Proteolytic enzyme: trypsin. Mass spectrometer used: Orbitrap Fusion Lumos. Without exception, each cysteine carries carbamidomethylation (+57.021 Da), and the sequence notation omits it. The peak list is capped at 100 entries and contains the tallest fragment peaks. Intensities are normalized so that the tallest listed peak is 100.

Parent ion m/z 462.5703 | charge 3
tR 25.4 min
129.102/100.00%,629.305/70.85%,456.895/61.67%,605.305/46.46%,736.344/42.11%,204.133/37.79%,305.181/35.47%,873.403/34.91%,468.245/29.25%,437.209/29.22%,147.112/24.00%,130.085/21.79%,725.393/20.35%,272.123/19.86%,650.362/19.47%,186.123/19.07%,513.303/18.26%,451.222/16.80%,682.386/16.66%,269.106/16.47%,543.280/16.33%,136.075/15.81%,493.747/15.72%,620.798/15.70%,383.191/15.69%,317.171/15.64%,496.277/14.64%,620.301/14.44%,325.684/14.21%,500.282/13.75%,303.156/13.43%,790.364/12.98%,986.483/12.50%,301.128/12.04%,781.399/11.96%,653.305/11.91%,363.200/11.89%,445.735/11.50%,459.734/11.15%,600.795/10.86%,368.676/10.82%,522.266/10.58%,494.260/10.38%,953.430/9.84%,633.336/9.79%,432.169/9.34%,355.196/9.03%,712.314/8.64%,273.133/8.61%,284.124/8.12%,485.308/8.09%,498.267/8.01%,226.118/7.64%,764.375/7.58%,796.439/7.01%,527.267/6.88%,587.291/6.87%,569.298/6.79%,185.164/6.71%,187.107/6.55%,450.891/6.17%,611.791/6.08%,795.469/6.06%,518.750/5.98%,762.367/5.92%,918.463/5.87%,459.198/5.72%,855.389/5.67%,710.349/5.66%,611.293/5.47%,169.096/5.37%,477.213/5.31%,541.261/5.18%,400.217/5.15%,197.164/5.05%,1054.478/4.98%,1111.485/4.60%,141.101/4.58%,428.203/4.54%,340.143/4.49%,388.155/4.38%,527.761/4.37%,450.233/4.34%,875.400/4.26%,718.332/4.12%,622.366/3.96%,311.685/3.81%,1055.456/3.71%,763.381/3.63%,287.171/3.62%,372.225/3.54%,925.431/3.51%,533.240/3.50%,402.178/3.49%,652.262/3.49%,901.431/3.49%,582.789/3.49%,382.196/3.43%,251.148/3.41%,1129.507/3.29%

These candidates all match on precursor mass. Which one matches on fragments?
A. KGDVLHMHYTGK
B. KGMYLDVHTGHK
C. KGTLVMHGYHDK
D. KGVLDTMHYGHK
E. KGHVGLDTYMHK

A (KGDVLHMHYTGK). A count of matched b and y ions gives 25 for A, 5 for B, 7 for C, 8 for D and 5 for E.

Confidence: secure, 99%
Peaks accounted for:
  129.102 y1-H2O
  130.085 y1-NH3
  136.075 imm(Y)
  147.112 y1
  169.096 b2-NH3
  186.123 b2
  187.107 y2-NH3
  204.133 y2
  251.148 internal-LH
  269.106 internal-HM
  272.123 internal-GDV
  273.133 internal-HY-CO
  284.124 b3-NH3
  287.171 y3-H2O
  301.128 internal-HY
  303.156 y5²⁺
  305.181 y3
  317.171 b6-NH3²⁺
  325.684 b6²⁺
  368.676 y6²⁺
  372.225 a4
  382.196 b7-H2O²⁺
  383.191 b4-NH3
  400.217 b4
  402.178 internal-HYT
  428.203 y7-H2O²⁺
  432.169 internal-MHY
  437.209 y7²⁺
  450.233 y4-H2O
  451.222 y4-NH3
  456.895 precursor-NH3³⁺
  459.198 internal-HYTG
  459.734 b8²⁺
  468.245 y4
  485.308 a5
  493.747 y8²⁺
  496.277 b5-NH3
  513.303 b5
  541.261 b9²⁺
  543.280 y9²⁺
  582.789 b10-H2O²⁺
  587.291 y5-H2O
  600.795 y10²⁺
  605.305 y5
  611.293 b11-H2O²⁺
  611.791 b11-NH3²⁺
  620.301 b11²⁺
  620.798 y11-NH3²⁺
  622.366 a6
  629.305 y11²⁺
  633.336 b6-NH3
  650.362 b6
  718.332 y6-H2O
  736.344 y6
  764.375 b7-NH3
  781.399 b7
  855.389 y7-H2O
  873.403 y7
  901.431 b8-NH3
  918.463 b8
  986.483 y8